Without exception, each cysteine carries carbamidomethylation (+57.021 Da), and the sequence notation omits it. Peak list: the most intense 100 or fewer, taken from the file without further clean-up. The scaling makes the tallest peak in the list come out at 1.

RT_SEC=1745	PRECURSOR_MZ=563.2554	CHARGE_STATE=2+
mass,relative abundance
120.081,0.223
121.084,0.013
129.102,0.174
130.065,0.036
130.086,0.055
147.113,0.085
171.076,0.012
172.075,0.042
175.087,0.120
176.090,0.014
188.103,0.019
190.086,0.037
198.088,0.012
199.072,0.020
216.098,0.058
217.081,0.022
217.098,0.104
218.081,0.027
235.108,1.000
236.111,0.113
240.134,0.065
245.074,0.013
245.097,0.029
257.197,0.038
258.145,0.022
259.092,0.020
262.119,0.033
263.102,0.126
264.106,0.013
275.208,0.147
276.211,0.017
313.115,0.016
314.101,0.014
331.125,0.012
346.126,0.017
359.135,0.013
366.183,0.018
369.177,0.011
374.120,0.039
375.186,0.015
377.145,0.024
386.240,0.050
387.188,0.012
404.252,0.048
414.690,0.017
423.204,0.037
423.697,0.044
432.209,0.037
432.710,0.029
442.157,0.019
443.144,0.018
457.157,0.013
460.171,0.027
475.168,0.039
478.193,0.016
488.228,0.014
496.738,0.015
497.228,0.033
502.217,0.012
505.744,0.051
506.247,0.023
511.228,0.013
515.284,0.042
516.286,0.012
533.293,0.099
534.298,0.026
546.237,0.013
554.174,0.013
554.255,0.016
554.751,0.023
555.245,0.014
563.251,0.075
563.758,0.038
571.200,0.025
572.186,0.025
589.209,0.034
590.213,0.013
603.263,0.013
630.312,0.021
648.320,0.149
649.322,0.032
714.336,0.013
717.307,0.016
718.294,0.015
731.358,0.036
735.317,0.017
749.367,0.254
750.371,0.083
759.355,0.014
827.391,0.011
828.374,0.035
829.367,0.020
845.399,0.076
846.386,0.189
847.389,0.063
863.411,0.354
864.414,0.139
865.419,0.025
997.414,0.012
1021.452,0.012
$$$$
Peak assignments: a2 at 235.11, y7 at 863.41, y6 at 749.37, imm(F) at 120.08, y7-NH3 at 846.39, y1-H2O at 129.10, y5 at 648.32, y2 at 275.21, y7+i at 864.41, b2 at 263.10, a2+i at 236.11, y4 at 533.29, y1 at 147.11, y6+i at 750.37, y7-H2O at 845.40, y7-NH3+i at 847.39, internal NT at 216.10, y1-NH3 at 130.09, y8^2 at 505.74, y3-H2O at 386.24, y3 at 404.25, y7-NH3^2 at 423.70, y4-H2O at 515.28, internal DEE at 374.12, internal TDEE at 475.17, y2-H2O at 257.20, y7^2 at 432.21, y7-H2O^2 at 423.20, y6-H2O at 731.36, internal FN at 262.12, y8-NH3^2 at 497.23, y5+i at 649.32, y7^2+i at 432.71, internal NTDE at 460.17, y4+i at 534.30, y7+2i at 865.42, b3 at 377.15, y8^2+i at 506.25, internal TD at 217.08, y4-H2O^2 at 258.15, y5-H2O at 630.31, internal TD-H2O at 199.07, internal EE at 259.09, internal NT-CO at 188.10, y6-H2O^2 at 366.18, y2+i at 276.21, internal TDE at 346.13, b4 at 478.19, precursor-H2O^2 at 554.26, internal NTD-H2O at 313.12, y6^2 at 375.19, y8-H2O^2 at 496.74, b3-H2O at 359.14, imm(F)+i at 121.08, b2+i at 264.11, internal NTD at 331.13, internal NT-H2O at 198.09, internal DEEK at 502.22, y4-H2O+i at 516.29, internal EEK at 387.19, internal EEK-H2O at 369.18
Top hit: DFNTDEEKK (prob. 0.99)
Modified residues: none
Chemical formula: C47H72N12O20
Monoisotopic mass: 1124.4986 Da
Error: -2.1 ppm
Explained intensity: 81%
From protein: Exosome RNA helicase MTR4 (MTREX, P42285)
Species: Homo sapiens
Precursor neutral mass: 1124.496 Da
Residues the ladder does not order: none

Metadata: The sample comes from Homo sapiens. MS2 fragmentation method: HCD.